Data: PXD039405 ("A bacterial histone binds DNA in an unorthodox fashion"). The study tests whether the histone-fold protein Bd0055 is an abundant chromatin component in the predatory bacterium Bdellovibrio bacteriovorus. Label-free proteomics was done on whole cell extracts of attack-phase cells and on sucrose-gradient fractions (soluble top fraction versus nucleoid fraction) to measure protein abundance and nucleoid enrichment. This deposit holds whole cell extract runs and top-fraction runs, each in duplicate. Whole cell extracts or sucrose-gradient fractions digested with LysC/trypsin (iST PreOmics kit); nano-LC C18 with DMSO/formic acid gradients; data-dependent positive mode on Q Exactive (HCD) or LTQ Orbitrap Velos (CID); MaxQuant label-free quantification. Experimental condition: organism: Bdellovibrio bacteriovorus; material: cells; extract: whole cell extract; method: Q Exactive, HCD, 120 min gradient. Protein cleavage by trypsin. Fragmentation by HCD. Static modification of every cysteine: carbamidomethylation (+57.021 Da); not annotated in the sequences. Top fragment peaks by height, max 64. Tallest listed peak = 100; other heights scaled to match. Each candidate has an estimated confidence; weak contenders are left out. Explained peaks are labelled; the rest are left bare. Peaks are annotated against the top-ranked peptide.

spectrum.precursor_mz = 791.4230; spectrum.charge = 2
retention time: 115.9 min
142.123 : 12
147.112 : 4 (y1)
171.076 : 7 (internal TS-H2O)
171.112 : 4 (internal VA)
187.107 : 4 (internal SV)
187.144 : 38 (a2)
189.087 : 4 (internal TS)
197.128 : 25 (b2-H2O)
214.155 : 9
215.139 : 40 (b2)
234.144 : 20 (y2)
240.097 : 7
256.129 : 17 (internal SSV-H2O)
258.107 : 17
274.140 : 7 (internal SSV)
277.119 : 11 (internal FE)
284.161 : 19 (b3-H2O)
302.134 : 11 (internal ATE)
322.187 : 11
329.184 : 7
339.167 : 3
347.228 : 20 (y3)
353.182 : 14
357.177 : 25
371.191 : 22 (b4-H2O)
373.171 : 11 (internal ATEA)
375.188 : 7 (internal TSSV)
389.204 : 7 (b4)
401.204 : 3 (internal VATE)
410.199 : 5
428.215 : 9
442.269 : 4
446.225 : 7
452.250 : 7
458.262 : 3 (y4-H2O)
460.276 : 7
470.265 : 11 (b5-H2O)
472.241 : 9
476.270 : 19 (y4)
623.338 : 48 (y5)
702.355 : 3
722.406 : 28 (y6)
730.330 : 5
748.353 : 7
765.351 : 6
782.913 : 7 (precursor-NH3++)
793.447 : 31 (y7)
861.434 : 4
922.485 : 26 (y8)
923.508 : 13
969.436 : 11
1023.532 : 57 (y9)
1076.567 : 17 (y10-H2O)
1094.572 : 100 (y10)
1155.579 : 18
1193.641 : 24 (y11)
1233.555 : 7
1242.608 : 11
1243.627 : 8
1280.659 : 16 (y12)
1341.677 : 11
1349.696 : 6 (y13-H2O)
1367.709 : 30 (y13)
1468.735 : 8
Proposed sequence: ITSSVATEAVFELSK (prob. 0.99)
Modifications: none | Formula: C70H116N16O25 | Mass error: +1.1 ppm | Share of listed intensity explained: 72% | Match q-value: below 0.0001 | Protein's organism: Bdellovibrio bacteriovorus